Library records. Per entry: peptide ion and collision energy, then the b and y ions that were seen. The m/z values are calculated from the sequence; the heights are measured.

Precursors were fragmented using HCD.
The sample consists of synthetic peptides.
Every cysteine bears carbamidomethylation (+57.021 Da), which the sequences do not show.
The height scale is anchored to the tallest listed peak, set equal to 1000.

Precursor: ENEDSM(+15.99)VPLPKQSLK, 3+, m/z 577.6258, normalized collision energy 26
147.113 Th / 70 "y(1)";
244.093 Th / 150 "b(2)";
260.197 Th / 10 "y(2)";
347.229 Th / 20 "y(3)";
350.721 Th / 160 "y(6)++";
373.135 Th / 30 "b(3)";
407.263 Th / 60 "y(7)++";
455.790 Th / 820 "y(8)++";
475.287 Th / 30 "y(4)";
505.324 Th / 480 "y(9)++";
578.842 Th / 340 "y(10)++";
622.358 Th / 1000 "y(11)++";
679.871 Th / 980 "y(12)++";
700.435 Th / 300 "y(6)";
722.230 Th / 20 "b(6)";
744.392 Th / 530 "y(13)++";
801.414 Th / 70 "y(14)++";
813.519 Th / 20 "y(7)";
821.298 Th / 20 "b(7)";
910.572 Th / 480 "y(8)";
1009.640 Th / 30 "y(9)"

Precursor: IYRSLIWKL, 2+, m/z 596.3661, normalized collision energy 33
132.102 Th / 50 "y(1)";
260.197 Th / 290 "y(2)";
433.256 Th / 10 "b(3)";
446.276 Th / 60 "y(3)";
466.771 Th / 20 "b(7)++";
520.288 Th / 50 "b(4)";
539.824 Th / 100 "y(8)++";
633.372 Th / 370 "b(5)";
746.456 Th / 1000 "b(6)";
932.535 Th / 680 "b(7)";
1060.630 Th / 20 "b(8)"

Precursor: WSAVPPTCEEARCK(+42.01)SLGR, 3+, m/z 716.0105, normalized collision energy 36
175.119 Th / 40 "y(1)";
274.119 Th / 50 "b(2)";
345.156 Th / 80 "b(3)";
495.269 Th / 50 "y(8)++";
559.790 Th / 20 "y(9)++";
704.327 Th / 50 "y(11)++";
754.851 Th / 60 "y(12)++";
803.377 Th / 260 "y(13)++";
851.904 Th / 1000 "y(14)++";
901.438 Th / 60 "y(15)++";
936.956 Th / 130 "y(16)++";
980.472 Th / 70 "y(17)++"

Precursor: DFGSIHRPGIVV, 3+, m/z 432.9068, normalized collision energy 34
118.086 Th / 1000 "y(1)";
217.155 Th / 310 "y(2)";
263.103 Th / 300 "b(2)";
320.124 Th / 120 "b(3)";
389.240 Th / 230 "y(7)++";
407.156 Th / 90 "b(4)";
407.204 Th / 40 "b(7)++";
445.782 Th / 120 "y(8)++";
455.730 Th / 10 "b(8)++";
484.241 Th / 570 "b(9)++";
484.313 Th / 70 "y(5)";
489.298 Th / 30 "y(9)++";
517.809 Th / 370 "y(10)++";
540.783 Th / 380 "b(10)++";
590.317 Th / 50 "b(11)++";
591.343 Th / 40 "y(11)++";
640.414 Th / 160 "y(6)";
657.299 Th / 40 "b(6)";
777.473 Th / 270 "y(7)";
813.400 Th / 60 "b(7)";
890.557 Th / 50 "y(8)";
967.474 Th / 70 "b(9)";
1080.558 Th / 50 "b(10)"

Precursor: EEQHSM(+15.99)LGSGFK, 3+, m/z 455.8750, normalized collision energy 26
147.113 Th / 90 "y(1)";
219.621 Th / 30 "y(4)++";
248.132 Th / 20 "y(5)++";
259.092 Th / 20 "b(2)";
294.181 Th / 50 "y(2)";
304.674 Th / 40 "y(6)++";
351.203 Th / 120 "y(3)";
378.191 Th / 20 "y(7)++";
421.707 Th / 40 "y(8)++";
438.235 Th / 350 "y(4)";
490.237 Th / 250 "y(9)++";
495.256 Th / 1000 "y(5)";
554.266 Th / 100 "y(10)++";
608.340 Th / 380 "y(6)";
618.788 Th / 50 "y(11)++";
755.376 Th / 20 "y(7)";
758.277 Th / 20 "b(6)";
842.408 Th / 50 "y(8)"

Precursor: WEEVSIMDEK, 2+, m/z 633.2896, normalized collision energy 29
147.113 Th / 140 "y(1)";
276.155 Th / 210 "y(2)";
316.129 Th / 360 "b(2)";
391.182 Th / 180 "y(3)";
445.172 Th / 200 "b(3)";
522.223 Th / 280 "y(4)";
635.307 Th / 120 "y(5)";
722.339 Th / 660 "y(6)";
821.407 Th / 360 "y(7)";
950.450 Th / 1000 "y(8)";
1079.493 Th / 480 "y(9)"

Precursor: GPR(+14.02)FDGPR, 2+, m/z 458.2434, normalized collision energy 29
155.081 Th / 40 "b(2)";
175.119 Th / 120 "y(1)";
272.172 Th / 30 "y(2)";
294.150 Th / 10 "b(5)++";
325.198 Th / 10 "b(3)";
329.193 Th / 1000 "y(3)";
444.220 Th / 40 "y(4)";
587.294 Th / 900 "b(5)";
591.289 Th / 150 "y(5)";
644.315 Th / 100 "b(6)";
741.368 Th / 50 "b(7)"

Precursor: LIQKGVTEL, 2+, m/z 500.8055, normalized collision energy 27
132.102 Th / 460 "y(1)";
227.175 Th / 440 "b(2)";
261.145 Th / 90 "y(2)";
355.234 Th / 100 "b(3)";
362.192 Th / 110 "y(3)";
387.721 Th / 50 "y(7)++";
435.258 Th / 130 "b(8)++";
444.263 Th / 150 "y(8)++";
639.419 Th / 160 "b(6)";
646.377 Th / 180 "y(6)";
740.466 Th / 210 "b(7)";
774.436 Th / 1000 "y(7)";
869.509 Th / 370 "b(8)";
887.520 Th / 180 "y(8)"